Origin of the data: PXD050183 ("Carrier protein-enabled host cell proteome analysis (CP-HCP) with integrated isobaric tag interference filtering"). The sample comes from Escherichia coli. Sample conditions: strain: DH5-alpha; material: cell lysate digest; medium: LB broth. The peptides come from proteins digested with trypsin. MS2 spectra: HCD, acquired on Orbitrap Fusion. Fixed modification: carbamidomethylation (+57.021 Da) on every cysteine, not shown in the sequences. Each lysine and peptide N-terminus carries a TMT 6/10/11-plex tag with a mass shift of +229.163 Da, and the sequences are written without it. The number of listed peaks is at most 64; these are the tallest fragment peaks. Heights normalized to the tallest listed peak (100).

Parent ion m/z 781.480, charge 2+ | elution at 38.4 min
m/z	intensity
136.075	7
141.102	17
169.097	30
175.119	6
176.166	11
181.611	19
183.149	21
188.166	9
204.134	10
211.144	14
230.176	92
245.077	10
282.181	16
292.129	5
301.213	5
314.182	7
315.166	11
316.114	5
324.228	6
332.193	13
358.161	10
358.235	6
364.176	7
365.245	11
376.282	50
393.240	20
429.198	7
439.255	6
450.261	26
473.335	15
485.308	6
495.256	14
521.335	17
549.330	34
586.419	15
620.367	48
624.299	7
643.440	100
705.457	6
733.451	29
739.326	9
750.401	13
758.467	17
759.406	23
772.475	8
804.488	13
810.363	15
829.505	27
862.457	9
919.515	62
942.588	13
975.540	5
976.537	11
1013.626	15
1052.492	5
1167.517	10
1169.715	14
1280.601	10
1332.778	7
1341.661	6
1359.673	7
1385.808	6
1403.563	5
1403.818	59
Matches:
- YGVAIADGPLK, probability 0.99
Cleavages seen: 9 of 10 | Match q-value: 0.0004 | Species: Escherichia coli | Precursor neutral mass: 1560.945 Da | Peptide ends: one end was not made by the enzyme
Peak annotations:
* 376.28 = y1
* 586.42 = y3
* 643.44 = y4
* 758.47 = y5
* 829.51 = y6
* 942.59 = y7
* 1013.63 = y8
* 1169.72 = y10
* 393.24 = b1
* 450.26 = b2
* 549.33 = b3
* 620.37 = b4
* 733.45 = b5
* 804.49 = b6
* 919.52 = b7
* 976.54 = b8
* 365.25 = a1
* 521.34 = a3
* 705.46 = a5
* 772.48 = precursor-H2O^2+
* 183.15 = int PL-CO
* 211.14 = int PL
* 136.08 = immonium Y